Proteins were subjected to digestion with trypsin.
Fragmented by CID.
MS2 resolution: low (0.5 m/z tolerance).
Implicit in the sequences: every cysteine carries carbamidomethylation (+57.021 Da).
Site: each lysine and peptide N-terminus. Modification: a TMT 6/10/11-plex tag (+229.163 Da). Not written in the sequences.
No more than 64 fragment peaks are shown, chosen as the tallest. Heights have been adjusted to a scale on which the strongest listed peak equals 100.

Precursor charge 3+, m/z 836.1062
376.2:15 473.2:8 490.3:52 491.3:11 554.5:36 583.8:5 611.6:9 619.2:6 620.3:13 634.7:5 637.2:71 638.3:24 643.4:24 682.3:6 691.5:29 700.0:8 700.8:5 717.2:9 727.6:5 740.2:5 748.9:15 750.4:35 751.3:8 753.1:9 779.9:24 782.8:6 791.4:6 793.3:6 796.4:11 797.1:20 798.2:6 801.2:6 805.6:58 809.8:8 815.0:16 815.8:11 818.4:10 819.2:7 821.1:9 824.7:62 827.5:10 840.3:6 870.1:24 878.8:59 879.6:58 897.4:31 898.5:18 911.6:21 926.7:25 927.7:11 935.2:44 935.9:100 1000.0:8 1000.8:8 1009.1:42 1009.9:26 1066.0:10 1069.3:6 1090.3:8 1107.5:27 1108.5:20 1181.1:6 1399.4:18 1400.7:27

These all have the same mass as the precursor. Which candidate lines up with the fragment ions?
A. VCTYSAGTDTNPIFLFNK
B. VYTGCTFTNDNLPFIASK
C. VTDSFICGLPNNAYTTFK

A.

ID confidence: 0.99
Matched peaks: 376.2 (y(1)) | 473.2 (y(2)-NH3) | 490.3 (y(2)) | 491.3 (y(2) isotope) | 554.5 (y(7)++) | 583.8 (b(9)-H2O++) | 619.2 (y(3)-H2O) | 620.3 (y(3)-NH3) | 637.2 (y(3)) | 638.3 (y(3) isotope) | 643.4 (b(10)++) | 700.0 (b(11)++) | 748.9 (b(12)++) | 750.4 (y(4)) | 751.3 (y(4) isotope) | 753.1 (b(4)) | 796.4 (b(13)-H2O++) | 805.6 (b(13)++) | 840.3 (b(5)) | 878.8 (b(14)++) | 897.4 (y(5)) | 898.5 (y(5) isotope) | 911.6 (b(6)) | 935.9 (b(15)++) | 1000.0 (b(16)-H2O++) | 1009.1 (b(16)++) | 1066.0 (b(17)++) | 1069.3 (b(8)) | 1107.5 (y(7)) | 1108.5 (y(7) isotope) | 1399.4 (b(11))